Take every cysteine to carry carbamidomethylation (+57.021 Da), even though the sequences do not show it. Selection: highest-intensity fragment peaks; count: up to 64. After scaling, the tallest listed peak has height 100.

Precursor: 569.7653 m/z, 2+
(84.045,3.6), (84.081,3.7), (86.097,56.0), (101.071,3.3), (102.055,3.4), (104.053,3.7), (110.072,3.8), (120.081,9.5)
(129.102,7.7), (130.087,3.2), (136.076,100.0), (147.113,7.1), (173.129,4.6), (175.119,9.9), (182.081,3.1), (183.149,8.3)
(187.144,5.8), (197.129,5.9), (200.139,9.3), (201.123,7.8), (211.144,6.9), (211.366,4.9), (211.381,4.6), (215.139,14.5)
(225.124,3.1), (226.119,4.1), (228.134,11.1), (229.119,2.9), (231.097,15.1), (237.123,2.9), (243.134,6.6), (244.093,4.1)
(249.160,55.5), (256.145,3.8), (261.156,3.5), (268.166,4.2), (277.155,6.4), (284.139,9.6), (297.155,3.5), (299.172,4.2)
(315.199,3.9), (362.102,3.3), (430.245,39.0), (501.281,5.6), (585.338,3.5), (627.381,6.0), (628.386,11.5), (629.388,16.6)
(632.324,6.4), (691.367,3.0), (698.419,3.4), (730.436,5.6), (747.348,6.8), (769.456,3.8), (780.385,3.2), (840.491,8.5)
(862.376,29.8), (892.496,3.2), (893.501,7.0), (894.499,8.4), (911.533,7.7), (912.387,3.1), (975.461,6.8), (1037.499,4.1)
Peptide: YIDDMAPWK (0.99)
Formula: C53H75N11O15S | Monoisotopic mass: 1137.5165 Da | Mass error: -0.4 ppm | Backbone bonds with an ion: 7 of 8 | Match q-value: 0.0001 | Protein match: Methionine--tRNA ligase (metG, Q55729) | Residues: 431-439 | Order not fixed by the main ion series: P7-W8
Peak labels: 147.11: y1, 430.25: y3, 501.28: y4, 632.32: y5, 747.35: y6, 862.38: y7, 975.46: y8, 277.16: b2, 129.10: y1-18, 130.09: y1-17, 249.16: a2, 201.12: ID-28 internal, 229.12: ID internal, 256.15: PW-28 internal, 284.14: PW internal, 362.10: DDM internal, 84.08: imm(K-17), 86.10: imm(L/I), 104.05: imm(M), 136.08: imm(Y)

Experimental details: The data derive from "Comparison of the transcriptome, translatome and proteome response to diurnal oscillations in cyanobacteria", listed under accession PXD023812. The sample analysed here came from Synechocystis sp. PCC 6803 substr. GT-I. Recorded for this sample: strain: PCC 6803 substrain GT-I; material: cells; medium: BG-11; setting: turbidostat photobioreactor, artificial day-night light regime, 7% CO2. Protein digestion was performed with trypsin. Tandem mass spectra were obtained on Q Exactive HF by means of HCD fragmentation.